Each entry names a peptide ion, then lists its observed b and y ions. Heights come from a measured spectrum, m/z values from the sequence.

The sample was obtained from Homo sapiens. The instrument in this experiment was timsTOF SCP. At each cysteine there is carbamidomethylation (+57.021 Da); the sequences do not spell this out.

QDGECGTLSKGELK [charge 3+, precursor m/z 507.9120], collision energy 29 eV
301.114	47	b3
331.198	39	y6++
387.740	77	y7++
430.157	28	b4
446.261	69	y4
466.774	71	y9++
546.790	100	y10++
574.356	36	y5
611.311	61	y11++
631.770	57	b12++
639.822	54	y12++
661.388	72	y6
688.312	32	b13++
697.335	68	y13++
774.472	46	y7
875.520	17	y8
932.541	66	y9

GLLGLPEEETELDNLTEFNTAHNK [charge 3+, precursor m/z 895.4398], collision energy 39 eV
284.197	44	b3
341.218	71	b4
416.209	35	y7++
454.302	100	b5
469.252	28	y4
531.254	8	y9++
551.355	25	b6
570.299	24	y5
684.342	31	y6
831.411	9	y7
938.440	18	y16++
938.483	6	b9
1002.961	5	y17++
1061.501	18	y9
1067.482	24	y18++
1116.009	63	y19++
1168.573	14	b11
1172.551	13	y20++
1201.061	29	y21++
1281.657	20	b12
1288.628	11	y11
1403.655	13	y12
1516.739	14	y13

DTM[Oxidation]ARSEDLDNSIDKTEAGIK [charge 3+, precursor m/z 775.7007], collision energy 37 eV
388.255	66	y4
431.237	70	y8++
517.298	37	y5
575.738	100	b10++
588.317	65	y11++
618.346	54	y6
645.830	40	y12++
746.441	65	y7
807.330	58	b7
824.407	28	y15++
861.468	56	y8
969.423	72	b17++
974.552	44	y9
1089.995	51	b20++
1150.468	42	b10

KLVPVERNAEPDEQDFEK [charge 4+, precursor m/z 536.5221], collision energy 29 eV
276.155	85	y2
341.255	69	b3
411.763	77	b7++
423.224	86	y3
438.307	41	b4
504.219	100	y8++
504.303	80	b9++
537.376	50	b5
538.251	49	y4
568.825	68	b10++
666.309	49	y5
674.865	79	b12++
795.352	61	y6
910.379	49	y7

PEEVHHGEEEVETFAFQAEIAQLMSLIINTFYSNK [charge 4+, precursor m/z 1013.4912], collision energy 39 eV
261.156	43	y2
348.188	49	y3
437.209	92	y7++
511.251	100	y4
592.273	69	b5
606.835	47	y10++
636.778	43	b11++
658.320	74	y5
701.299	71	b12++
759.367	50	y6
772.413	58	y13++
860.876	77	b15++
873.410	62	y7
934.410	69	b16++
986.494	85	y8
998.440	38	b17++
1028.543	56	y18++
1033.958	27	b18++
1099.578	37	y9
1155.021	83	b20++
1212.662	37	y10
1254.569	41	b22++

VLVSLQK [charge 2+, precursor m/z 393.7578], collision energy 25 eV
275.171	66	y2
388.255	46	y3
475.287	100	y4
574.356	81	y5
687.440	92	y6

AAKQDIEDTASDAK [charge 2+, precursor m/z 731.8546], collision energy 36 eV
399.235	100	b4
592.294	43	y6
627.346	51	b6
707.321	46	y7
756.389	63	b7
836.363	55	y8
871.416	62	b8
949.447	7	y9
1064.474	46	y10

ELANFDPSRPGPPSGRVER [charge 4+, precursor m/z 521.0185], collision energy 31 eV
304.162	38	y2
403.230	43	y3
449.249	65	y8++
477.759	69	y9++
526.286	40	y10++
696.379	100	y13++
703.385	44	y6
753.892	39	y14++
827.426	41	y15++
884.448	9	y16++

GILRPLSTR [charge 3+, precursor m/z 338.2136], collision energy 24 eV
276.167	27	y2
363.199	50	y3
365.222	61	y6++
421.764	100	y7++
440.298	49	b4
476.283	56	y4
478.306	56	y8++
537.351	29	b5
573.336	90	y5